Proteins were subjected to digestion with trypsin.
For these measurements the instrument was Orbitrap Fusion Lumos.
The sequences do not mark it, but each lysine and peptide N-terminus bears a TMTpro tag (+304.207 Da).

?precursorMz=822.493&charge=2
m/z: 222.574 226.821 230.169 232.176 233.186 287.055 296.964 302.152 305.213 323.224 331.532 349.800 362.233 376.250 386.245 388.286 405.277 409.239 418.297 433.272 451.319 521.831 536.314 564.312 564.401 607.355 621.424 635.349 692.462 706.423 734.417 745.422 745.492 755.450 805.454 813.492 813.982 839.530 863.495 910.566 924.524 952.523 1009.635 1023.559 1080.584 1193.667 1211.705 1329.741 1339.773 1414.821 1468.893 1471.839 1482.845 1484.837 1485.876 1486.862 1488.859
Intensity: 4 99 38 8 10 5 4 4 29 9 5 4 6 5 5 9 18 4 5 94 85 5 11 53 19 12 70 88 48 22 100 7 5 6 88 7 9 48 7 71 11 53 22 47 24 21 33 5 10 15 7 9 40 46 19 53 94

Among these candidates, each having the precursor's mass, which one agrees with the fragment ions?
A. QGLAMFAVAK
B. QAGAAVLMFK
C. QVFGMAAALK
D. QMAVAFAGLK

Answer: D, QMAVAFAGLK. Matched b and y ion counts: 10 for A, 4 for B, 6 for C and 17 for D.

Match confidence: confident
Explained peaks: [(451.319, "y1"), (564.401, "y2"), (621.424, "y3"), (692.462, "y4"), (839.530, "y5"), (910.566, "y6"), (1009.635, "y7"), (1211.705, "y9"), (433.272, "b1"), (564.312, "b2"), (635.349, "b3"), (734.417, "b4"), (805.454, "b5"), (952.523, "b6"), (1023.559, "b7"), (1080.584, "b8"), (1193.667, "b9"), (405.277, "a1"), (536.314, "a2"), (607.355, "a3"), (706.423, "a4"), (924.524, "a6"), (813.492, "prec-H2O++"), (813.982, "prec-NH3++"), (302.152, "MAV internal"), (305.213, "cleaved tag")]